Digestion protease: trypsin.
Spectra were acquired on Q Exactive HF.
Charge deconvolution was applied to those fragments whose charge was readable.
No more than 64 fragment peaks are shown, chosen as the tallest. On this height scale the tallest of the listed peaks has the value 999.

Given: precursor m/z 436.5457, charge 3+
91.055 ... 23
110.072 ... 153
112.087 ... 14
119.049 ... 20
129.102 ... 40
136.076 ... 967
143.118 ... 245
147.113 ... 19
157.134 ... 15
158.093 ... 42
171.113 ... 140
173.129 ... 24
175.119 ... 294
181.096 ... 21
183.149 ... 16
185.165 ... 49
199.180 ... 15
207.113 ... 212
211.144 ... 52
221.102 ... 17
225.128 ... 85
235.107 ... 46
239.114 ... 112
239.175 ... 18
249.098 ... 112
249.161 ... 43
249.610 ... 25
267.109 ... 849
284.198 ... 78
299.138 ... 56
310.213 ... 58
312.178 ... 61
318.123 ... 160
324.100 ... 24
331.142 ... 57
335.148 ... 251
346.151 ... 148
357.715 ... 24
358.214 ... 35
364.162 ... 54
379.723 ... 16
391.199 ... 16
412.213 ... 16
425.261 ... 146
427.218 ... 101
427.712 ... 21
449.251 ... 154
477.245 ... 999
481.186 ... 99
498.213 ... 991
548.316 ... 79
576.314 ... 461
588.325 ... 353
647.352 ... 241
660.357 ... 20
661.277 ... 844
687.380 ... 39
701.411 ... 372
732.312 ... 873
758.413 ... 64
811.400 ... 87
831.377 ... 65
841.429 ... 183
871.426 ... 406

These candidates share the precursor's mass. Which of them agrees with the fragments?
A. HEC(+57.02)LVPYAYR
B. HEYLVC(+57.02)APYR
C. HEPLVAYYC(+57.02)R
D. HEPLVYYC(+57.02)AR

Answer: C
Matched b and y ions by option: 2 for A, 2 for B, 13 for C and 7 for D.

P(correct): 0.99
Fragment ions: immonium H at 110.072; immonium R-NH3 at 112.087; immonium Y at 136.076; internal VA-CO at 143.118; y1-NH3 at 158.093; internal VA at 171.113; y1 at 175.119; internal PL-CO at 183.149; internal AY-CO at 207.113; internal PL at 211.144; internal AY at 235.107; a2 at 239.114; b2-H2O at 249.098; y3 2+ at 249.610; b2 at 267.109; internal LVA at 284.198; internal PLV at 310.213; y2-NH3 at 318.123; internal YC(+57.02) at 324.100; y4 2+ at 331.142; y2 at 335.148; b3-H2O at 346.151; b3 at 364.162; a4 at 449.251; b4 at 477.245; y3-NH3 at 481.186; y3 at 498.213; a5 at 548.316; b5 at 576.314; b6 at 647.352; y4 at 661.277; y5 at 732.312; y6 at 831.377